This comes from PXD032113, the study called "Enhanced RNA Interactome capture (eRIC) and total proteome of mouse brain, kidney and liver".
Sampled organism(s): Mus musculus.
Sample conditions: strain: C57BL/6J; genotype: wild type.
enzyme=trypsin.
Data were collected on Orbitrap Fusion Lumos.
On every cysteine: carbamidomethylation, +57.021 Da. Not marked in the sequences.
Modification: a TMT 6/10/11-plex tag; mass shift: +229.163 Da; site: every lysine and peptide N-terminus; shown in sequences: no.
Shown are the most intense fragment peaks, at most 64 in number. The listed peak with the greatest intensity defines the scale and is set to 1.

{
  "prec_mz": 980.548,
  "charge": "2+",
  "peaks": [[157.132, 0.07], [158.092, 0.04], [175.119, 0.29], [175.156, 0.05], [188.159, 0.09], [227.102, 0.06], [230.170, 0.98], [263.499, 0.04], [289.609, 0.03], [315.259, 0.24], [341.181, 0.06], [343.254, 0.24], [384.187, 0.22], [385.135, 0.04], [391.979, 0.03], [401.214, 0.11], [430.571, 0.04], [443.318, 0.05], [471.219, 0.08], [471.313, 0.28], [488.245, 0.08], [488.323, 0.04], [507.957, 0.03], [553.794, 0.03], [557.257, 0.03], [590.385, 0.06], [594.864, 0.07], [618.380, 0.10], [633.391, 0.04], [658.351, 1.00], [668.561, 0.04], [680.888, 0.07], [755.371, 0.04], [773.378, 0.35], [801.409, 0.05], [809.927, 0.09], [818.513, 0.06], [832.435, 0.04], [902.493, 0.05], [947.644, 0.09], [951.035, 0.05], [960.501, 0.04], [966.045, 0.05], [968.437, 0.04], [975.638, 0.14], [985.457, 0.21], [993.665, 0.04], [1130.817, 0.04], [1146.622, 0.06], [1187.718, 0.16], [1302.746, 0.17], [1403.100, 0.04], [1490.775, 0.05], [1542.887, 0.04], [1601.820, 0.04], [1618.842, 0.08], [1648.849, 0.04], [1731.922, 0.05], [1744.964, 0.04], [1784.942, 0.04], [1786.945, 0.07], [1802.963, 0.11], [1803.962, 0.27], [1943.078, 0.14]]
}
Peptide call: IQFKPDDGISPER
ID confidence: very high
Other candidates: none
PTMs: only the fixed ones
Formula: C82[13C]8H144N20[15N]2O26
Calculated monoisotopic mass: 1959.0831 Da
Matched intensity: 69%
Bonds covered: 9 of 12
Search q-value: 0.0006
Order taken from the database: P5-D6, G8-I9, P11-E12
Fragment annotation: 658.351 y6 | 230.170 cleaved tag | 773.378 y7 | 175.119 y1 | 471.313 b2 | 315.259 a1 | 343.254 b1 | 384.187 y3-17 | 985.457 y9 | 1302.746 b7 | 1187.718 b6 | 975.638 b4 | 401.214 y3 | 618.380 b3 | 947.644 a4 | 471.219 y4-17 | 488.245 y4 | 590.385 a3 | 227.102 PE internal | 443.318 a2 | 968.437 y9-17 | 158.092 y1-17 | 633.391 QFK internal | 385.135 PDDG internal | 755.371 y7-18